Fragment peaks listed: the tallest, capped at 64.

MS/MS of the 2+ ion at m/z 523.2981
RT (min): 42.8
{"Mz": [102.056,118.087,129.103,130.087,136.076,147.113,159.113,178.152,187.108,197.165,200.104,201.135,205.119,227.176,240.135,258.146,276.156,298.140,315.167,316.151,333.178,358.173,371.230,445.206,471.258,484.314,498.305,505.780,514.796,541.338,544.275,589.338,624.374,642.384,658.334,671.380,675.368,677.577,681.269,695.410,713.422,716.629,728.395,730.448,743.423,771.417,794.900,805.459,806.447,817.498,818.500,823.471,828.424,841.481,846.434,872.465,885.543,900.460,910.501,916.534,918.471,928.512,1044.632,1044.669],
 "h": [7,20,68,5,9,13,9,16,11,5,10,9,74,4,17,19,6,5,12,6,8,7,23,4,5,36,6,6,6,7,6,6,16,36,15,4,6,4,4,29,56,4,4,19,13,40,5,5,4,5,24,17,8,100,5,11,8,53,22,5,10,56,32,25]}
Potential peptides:
1. KEILGTAQSV [almost certain]
Explained intensity: 55%
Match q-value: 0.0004
Protein's organism: Homo sapiens
Order not shown by the fragments: K1-E2
Annotation: b8 841.481; y2 205.119; b7 713.422; b9 928.512; b6 642.384; b4 484.314; b7-H2O 695.410; b3 371.230; b9-H2O 910.501; y1 118.087; b2 258.146; b2-H2O 240.135; b8-H2O 823.471; b6-H2O 624.374; y3-H2O 315.167; y2-H2O 187.108; int(AQ) 200.104; y3 333.178; imm E 102.056; int(GTAQ) 358.173; b5 541.338; y7 675.368; y6-H2O 544.275; y3-NH3 316.151; int(IL) 227.176

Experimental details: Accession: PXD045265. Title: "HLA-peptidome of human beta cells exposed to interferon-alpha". Organism: Homo sapiens. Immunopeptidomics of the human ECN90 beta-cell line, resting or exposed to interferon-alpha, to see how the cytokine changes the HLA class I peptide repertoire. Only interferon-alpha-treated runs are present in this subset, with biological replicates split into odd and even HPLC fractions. Sample details: strain: ECN90 beta-cell line; material: pancreatic beta cells; treatment: interferon-alpha; fraction: even HPLC fractions pool. The peptides were analyzed without enzymatic digestion. Instrument of acquisition: Q Exactive HF.